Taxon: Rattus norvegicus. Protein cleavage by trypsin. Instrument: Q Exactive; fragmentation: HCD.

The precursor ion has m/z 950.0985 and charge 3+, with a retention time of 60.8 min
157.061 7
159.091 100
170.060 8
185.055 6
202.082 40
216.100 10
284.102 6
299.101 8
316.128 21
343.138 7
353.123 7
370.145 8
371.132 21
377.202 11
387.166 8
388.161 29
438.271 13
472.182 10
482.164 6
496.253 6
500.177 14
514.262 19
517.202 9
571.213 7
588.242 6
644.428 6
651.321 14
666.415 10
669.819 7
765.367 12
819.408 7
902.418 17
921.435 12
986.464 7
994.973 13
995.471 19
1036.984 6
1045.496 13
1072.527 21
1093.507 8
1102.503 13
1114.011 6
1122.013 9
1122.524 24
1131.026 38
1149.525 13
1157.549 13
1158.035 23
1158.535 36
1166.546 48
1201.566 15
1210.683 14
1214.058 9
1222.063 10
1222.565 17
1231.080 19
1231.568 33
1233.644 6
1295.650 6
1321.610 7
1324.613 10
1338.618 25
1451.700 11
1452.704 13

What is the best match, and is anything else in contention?
SNWEAGNTFTCSVLHEGLHNHHTEK
Posterior probability: 99%

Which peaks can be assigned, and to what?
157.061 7 unknown
159.091 100 imm. W
170.060 8 unknown
185.055 6 b2-NH3
202.082 40 b2
216.100 10 unknown
284.102 6 unknown
299.101 8 unknown
316.128 21 internal WE
343.138 7 unknown
353.123 7 unknown
370.145 8 b3-H2O
371.132 21 b3-NH3
377.202 11 y3
387.166 8 internal WEA
388.161 29 b3
438.271 13 unknown
472.182 10 unknown
482.164 6 unknown
496.253 6 y4-H2O
500.177 14 b4-NH3
514.262 19 y4
517.202 9 b4
571.213 7 b5-NH3
588.242 6 b5
644.428 6 unknown
651.321 14 y5
666.415 10 unknown
669.819 7 y11++
765.367 12 y6
819.408 7 y14++
902.418 17 y7
921.435 12 y16++
986.464 7 y17-NH3++
994.973 13 y17++
995.471 19 y17++ iso1
1036.984 6 y18-NH3++
1045.496 13 y18++
1072.527 21 y9
1093.507 8 y19-H2O++
1102.503 13 y19++
1114.011 6 unknown
1122.013 9 y20-H2O++
1122.524 24 y20-NH3++
1131.026 38 y20++
1149.525 13 unknown
1157.549 13 y21-H2O++
1158.035 23 y21-NH3++
1158.535 36 y21-NH3++ iso1
1166.546 48 y21++
1201.566 15 y10
1210.683 14 unknown
1214.058 9 unknown
1222.063 10 y22-H2O++
1222.565 17 y22-NH3++
1231.080 19 y22++
1231.568 33 unknown
1233.644 6 unknown
1295.650 6 unknown
1321.610 7 y11-NH3
1324.613 10 unknown
1338.618 25 y11
1451.700 11 y12
1452.704 13 y12 iso1

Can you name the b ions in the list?
b2, b3, b4 and b5.

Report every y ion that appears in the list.
y3, y4, y5, y6, y7, y9, y10, y11, y12, y14, y16, y17, y18, y19, y20, y21 and y22.

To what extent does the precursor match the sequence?
Expected m/z 950.1001; deviation -1.6 ppm.